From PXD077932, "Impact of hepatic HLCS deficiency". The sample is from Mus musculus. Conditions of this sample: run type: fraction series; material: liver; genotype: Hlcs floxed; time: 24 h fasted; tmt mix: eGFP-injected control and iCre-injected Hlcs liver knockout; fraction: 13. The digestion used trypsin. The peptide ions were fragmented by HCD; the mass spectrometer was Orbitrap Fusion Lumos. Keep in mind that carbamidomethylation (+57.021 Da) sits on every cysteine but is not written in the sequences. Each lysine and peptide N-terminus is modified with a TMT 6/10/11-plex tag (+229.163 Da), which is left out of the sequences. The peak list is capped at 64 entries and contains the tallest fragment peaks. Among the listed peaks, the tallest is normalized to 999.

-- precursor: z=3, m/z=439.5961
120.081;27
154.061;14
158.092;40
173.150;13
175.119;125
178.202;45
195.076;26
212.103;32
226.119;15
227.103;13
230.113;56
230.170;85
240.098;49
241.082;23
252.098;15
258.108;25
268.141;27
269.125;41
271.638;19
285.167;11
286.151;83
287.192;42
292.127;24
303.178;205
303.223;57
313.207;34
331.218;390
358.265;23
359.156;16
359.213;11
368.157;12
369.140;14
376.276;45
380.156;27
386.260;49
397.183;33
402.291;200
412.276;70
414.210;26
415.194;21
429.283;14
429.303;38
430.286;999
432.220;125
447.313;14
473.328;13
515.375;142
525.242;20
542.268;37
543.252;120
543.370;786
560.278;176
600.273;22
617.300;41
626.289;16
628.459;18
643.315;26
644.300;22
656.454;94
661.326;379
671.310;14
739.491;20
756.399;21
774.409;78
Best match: TVIITQEQR [0.99]
Mods: only the fixed ones
Formula: C54[13C]4H102N15[15N]O18
Calculated monoisotopic mass: 1315.7663 Da
Precursor error: +0.2 ppm
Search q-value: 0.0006
Fragment annotation:
120.081;27 ?
154.061;14 ?
158.092;40 y1-NH3
173.150;13 ?
175.119;125 y1
178.202;45 ?
195.076;26 ?
212.103;32 internal TQ-H2O
226.119;15 ?
227.103;13 ?
230.113;56 internal TQ
230.170;85 tag ion
240.098;49 internal QE-H2O
241.082;23 ?
252.098;15 ?
258.108;25 internal QE
268.141;27 ?
269.125;41 ?
271.638;19 y4-H2O^2
285.167;11 y2-H2O
286.151;83 y2-NH3
287.192;42 ?
292.127;24 ?
303.178;205 y2
303.223;57 a1
313.207;34 ?
331.218;390 b1
358.265;23 ?
359.156;16 internal TQE
359.213;11 ?
368.157;12 ?
369.140;14 ?
376.276;45 ?
380.156;27 ?
386.260;49 ?
397.183;33 ?
402.291;200 a2
412.276;70 b2-H2O
414.210;26 y3-H2O
415.194;21 y3-NH3
429.283;14 ?
429.303;38 ?
430.286;999 b2
432.220;125 y3
447.313;14 ?
473.328;13 ?
515.375;142 a3
525.242;20 ?
542.268;37 y4-H2O
543.252;120 y4-NH3
543.370;786 b3
560.278;176 y4
600.273;22 ?
617.300;41 ?
626.289;16 ?
628.459;18 a4
643.315;26 y5-H2O
644.300;22 y5-NH3
656.454;94 b4
661.326;379 y5
671.310;14 ?
739.491;20 b5-H2O
756.399;21 y6-H2O
774.409;78 y6